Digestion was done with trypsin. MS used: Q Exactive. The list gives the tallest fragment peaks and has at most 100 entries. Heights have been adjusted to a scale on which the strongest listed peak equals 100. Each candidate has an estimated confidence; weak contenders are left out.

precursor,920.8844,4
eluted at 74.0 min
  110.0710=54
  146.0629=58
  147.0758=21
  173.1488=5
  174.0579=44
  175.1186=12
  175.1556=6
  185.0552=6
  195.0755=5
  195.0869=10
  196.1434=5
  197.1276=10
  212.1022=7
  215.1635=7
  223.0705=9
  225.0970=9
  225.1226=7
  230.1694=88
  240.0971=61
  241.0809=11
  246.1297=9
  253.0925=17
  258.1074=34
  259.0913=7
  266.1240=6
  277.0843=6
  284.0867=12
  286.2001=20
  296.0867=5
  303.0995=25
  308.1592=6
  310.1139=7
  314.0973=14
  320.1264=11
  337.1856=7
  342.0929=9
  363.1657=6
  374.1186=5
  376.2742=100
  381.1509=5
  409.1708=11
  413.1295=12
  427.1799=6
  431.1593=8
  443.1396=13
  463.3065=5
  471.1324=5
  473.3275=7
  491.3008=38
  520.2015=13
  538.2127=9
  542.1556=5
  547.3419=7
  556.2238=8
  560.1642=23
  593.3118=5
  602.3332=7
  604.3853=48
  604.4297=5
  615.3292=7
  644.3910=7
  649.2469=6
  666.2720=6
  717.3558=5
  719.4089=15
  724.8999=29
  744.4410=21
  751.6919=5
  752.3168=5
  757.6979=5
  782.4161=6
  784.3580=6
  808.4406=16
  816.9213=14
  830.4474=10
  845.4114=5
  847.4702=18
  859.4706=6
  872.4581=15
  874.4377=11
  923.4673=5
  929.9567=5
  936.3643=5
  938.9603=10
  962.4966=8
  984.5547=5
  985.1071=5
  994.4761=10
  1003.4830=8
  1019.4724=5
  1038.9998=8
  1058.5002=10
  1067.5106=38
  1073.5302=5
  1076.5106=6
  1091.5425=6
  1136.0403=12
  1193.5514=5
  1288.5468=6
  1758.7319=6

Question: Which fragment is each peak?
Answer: 376.27 is y1 +K(tmt), 491.30 is y2 +D, 604.39 is y3 +L, 719.41 is y4 +D, 847.47 is y5 +Q, 962.50 is y6 +D, 1091.54 is y7 +E, 724.90 is y8^2 +K(tmt), 782.42 is y9^2 +D, 174.06 is b1 +(ac)-M, 303.10 is b2 +E, 431.16 is b3 +Q, 830.45 is y5-17, 1073.53 is y7-18, 816.92 is y10-98^2, 874.44 is y11-98^2, 938.96 is y12-98^2, 1003.48 is y13-98^2, 1039.00 is y14-98^2, 1067.51 is y15-98^2, 1136.04 is y16-98^2, 1193.55 is y17-98^2, 146.06 is a1, 195.09 is internal HG, 225.10 is internal DH-28, 240.10 is internal EQ-18, 241.08 is internal EE-18, 253.09 is internal DH, 258.11 is internal EQ, 259.09 is internal EE, 266.12 is internal HGA, 310.11 is internal DHG, 374.12 is internal DEE, 381.15 is internal DHGA, 602.33 is internal DK(tmt)E, 717.36 is internal DK(tmt)ED, 110.07 is immonium H, 230.17 is intact tag

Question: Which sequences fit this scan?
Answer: (ac)-MEQLS(ph)DEEIDHGAEEDS(ph)DK(tmt)EDQDLDK(tmt) (99%)